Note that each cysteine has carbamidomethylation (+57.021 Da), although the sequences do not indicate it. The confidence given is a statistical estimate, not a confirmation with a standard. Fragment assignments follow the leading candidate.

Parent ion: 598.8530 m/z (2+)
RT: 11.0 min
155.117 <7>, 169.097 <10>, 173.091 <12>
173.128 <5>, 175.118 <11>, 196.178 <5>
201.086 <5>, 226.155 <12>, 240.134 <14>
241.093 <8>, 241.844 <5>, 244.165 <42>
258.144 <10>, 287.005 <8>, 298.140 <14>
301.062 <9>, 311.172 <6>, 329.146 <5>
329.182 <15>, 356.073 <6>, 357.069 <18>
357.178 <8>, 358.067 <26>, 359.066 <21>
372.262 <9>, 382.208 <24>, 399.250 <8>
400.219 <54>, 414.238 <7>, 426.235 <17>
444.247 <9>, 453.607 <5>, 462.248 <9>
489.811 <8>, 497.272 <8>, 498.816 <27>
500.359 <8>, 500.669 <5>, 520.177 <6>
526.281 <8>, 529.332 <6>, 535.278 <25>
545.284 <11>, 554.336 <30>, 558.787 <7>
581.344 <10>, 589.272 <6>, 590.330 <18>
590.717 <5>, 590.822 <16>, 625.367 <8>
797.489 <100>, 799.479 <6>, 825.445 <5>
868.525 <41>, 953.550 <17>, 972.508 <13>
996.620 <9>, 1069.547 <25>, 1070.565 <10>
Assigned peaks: {"797.489": "y7", "400.219": "b4", "244.165": "y2", "868.525": "y8", "554.336": "y10-H2O²⁺", "498.816": "y9²⁺", "382.208": "b4-H2O", "426.235": "internal EKAP", "953.550": "b9", "329.182": "b3", "298.140": "internal PAE", "240.134": "b5-H2O²⁺", "173.091": "a2", "226.155": "y2-H2O", "258.144": "internal EK", "169.097": "internal AP", "996.620": "y9", "372.262": "y3", "399.250": "y7²⁺", "489.811": "y9-H2O²⁺", "500.359": "y4", "497.272": "b5", "311.172": "b3-H2O", "825.445": "b8", "201.086": "b2"}
Assignment: AEKAPAEKKPK, almost certain, 99%
Mods: none; Formula: C53H93N15O16; Calculated monoisotopic mass: 1195.6925 Da; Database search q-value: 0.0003; Residues the ladder does not order: A1-E2, A6-E7, P10-K11

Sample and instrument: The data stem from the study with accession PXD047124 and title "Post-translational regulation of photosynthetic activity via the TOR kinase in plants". The biological source of the sample is Nicotiana benthamiana. The sample: material: leaf. The sample was digested using trypsin. Run on Q Exactive, fragmented with HCD.